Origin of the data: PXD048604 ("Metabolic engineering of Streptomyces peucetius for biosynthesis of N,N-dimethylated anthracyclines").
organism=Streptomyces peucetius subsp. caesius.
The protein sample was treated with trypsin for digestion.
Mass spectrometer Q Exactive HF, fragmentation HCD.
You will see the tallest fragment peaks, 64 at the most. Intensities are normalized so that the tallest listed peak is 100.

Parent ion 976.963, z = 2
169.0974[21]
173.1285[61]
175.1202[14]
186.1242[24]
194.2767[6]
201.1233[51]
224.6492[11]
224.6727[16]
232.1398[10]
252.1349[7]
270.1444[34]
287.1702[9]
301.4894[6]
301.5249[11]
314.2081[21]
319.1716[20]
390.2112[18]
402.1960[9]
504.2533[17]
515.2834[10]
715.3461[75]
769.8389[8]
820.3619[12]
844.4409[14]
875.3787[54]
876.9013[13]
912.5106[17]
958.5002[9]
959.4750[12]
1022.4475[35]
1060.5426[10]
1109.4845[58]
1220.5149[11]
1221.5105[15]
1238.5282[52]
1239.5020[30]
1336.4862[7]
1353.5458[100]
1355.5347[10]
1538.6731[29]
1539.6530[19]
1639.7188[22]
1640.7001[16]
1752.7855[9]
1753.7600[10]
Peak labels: 173.1285: a2, 175.1202: y1, 201.1233: b2, 232.1398: y2, 287.1702: int TK(cam), 314.2081: b3, 319.1716: y3, 390.2112: y4, 402.1960: int TK(cam)D, 504.2533: y5, 515.2834: int LTK(cam)D, 715.3461: y7, 769.8389: y13^2+, 820.3619: y14^2+, 844.4409: b7, 875.3787: y8, 876.9013: y15^2+, 1022.4475: y9, 1060.5426: b9-H2O, 1109.4845: y10, 1220.5149: y11-H2O, 1221.5105: y11-NH3, 1238.5282: y11, 1353.5458: y12, 1538.6731: y13, 1639.7188: y14, 1752.7855: y15
Candidate sequences:
1. TVLTK(cam)DESFC(cam)PNNASGR: 0.90
Intensity explained: 74%
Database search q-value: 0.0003